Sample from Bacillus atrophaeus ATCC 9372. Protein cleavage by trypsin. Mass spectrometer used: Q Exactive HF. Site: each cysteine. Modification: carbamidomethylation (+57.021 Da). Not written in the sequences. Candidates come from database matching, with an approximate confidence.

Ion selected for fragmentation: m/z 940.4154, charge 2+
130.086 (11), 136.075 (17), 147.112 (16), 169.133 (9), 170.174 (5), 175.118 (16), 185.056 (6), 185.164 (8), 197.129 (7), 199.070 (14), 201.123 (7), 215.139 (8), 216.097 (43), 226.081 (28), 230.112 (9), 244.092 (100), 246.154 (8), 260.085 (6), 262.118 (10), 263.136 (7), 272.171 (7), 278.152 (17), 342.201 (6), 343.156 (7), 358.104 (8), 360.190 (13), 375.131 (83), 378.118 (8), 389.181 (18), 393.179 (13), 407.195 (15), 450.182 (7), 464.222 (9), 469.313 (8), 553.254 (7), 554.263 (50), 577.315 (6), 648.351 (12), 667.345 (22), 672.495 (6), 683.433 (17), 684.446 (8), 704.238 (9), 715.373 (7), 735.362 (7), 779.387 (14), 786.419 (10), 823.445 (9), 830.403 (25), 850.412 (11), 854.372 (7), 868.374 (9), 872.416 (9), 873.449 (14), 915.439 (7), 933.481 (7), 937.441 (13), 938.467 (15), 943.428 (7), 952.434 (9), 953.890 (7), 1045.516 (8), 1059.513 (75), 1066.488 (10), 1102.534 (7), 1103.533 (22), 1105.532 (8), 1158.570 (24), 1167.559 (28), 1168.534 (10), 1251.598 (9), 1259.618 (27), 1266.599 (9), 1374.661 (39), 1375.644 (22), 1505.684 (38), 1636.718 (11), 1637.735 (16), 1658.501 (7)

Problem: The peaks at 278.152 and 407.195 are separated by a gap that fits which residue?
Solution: The separation is 129.043, consistent with glutamate (E) at residue mass 129.043.

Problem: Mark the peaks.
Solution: y1 +K 147.112; y2 +M 278.152; y3 +E 407.195; y4 +F 554.263; y5 +I 667.345; y6 +Y 830.403; y8 +TQ 1059.513; y9 +V 1158.570; y10 +T 1259.618; y11 +D 1374.661; y12 +M 1505.684; y13 +M 1636.718; b2 +NE 244.092; b3 +M 375.131; y1-NH3 130.086; y3-H2O 389.181; b2-H2O 226.081; b3-NH3 358.104; b6-H2O 704.238; a2 216.097; int. TV 201.123; int. TQ 230.112; imm Y 136.075

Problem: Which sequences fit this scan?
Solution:
1. NEMMDTVTQYIFEMK (99%)

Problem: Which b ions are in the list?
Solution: b2 and b3.

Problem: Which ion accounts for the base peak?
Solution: m/z 244.092 corresponds to b2, i.e. the first 2 residues (NE), charge 1+.

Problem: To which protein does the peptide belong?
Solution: 3'-5' exoribonuclease YhaM (yhaM, A0ABM5LUH6), residues 110 to 124.

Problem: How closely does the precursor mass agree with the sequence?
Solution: m/z (calc) = 940.4174; error = -2.1 ppm.